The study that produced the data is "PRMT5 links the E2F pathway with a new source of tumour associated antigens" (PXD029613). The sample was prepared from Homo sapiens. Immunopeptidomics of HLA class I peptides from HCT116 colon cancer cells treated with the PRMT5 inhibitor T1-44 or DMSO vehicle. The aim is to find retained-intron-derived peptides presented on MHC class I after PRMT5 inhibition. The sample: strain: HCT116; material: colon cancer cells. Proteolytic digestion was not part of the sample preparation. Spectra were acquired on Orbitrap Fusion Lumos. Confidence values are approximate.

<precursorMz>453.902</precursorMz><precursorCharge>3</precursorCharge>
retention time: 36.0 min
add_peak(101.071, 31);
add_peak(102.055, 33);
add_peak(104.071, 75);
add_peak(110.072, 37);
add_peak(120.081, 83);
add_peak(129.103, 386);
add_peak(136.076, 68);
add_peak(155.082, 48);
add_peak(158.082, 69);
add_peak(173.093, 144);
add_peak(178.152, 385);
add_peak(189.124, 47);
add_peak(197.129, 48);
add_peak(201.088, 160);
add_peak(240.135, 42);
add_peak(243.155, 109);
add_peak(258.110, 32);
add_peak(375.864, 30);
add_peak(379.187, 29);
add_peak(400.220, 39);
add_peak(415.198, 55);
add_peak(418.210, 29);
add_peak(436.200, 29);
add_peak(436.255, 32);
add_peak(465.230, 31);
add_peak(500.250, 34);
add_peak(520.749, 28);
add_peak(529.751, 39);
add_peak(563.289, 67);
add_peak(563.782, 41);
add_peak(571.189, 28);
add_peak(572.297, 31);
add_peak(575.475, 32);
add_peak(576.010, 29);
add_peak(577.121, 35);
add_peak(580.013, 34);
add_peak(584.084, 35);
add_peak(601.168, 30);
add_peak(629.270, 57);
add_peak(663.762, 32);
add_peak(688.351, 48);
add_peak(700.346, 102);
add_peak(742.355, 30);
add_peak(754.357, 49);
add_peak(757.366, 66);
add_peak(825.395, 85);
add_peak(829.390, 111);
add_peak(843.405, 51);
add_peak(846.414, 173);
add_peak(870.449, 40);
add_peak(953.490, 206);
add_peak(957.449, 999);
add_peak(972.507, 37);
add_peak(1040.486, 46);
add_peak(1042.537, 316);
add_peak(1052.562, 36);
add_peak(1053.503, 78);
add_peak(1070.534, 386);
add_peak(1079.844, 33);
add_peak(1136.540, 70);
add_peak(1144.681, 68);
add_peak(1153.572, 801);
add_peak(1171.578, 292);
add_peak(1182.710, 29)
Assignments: 189.12 (y(2) +VA), 201.09 (b(2) +AE), 400.22 (b(4) +KA), 563.29 (b(5) +Y), 700.35 (b(6) +H), 829.39 (b(7) +E), 415.20 (b(7)^2), 957.45 (b(8) +Q), 1070.53 (b(9) +L), 1171.58 (b(10) +T), 1053.50 (b(9)-NH3), 1153.57 (b(10)-H2O), 173.09 (a(2)), 1042.54 (a(9)), 258.11 (internal EQ), 101.07 (Imm-Q), 102.06 (Imm-E), 110.07 (Imm-H), 136.08 (Imm-Y)
Call: AEKAYHEQLTVA
Match probability: 99%
Other candidates: -
Modifications: none; Chemical formula: C60H94N16O20; Theoretical neutral mass: 1358.6830 Da; Share of listed intensity explained: 56%; Cleavages seen: 8 of 11; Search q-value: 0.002; Protein: Tubulin alpha-1C chain (TUBA1C, Q9BQE3); Position in protein: 278-289; Order not shown by the fragments: A1-E2, K3-A4, V11-A12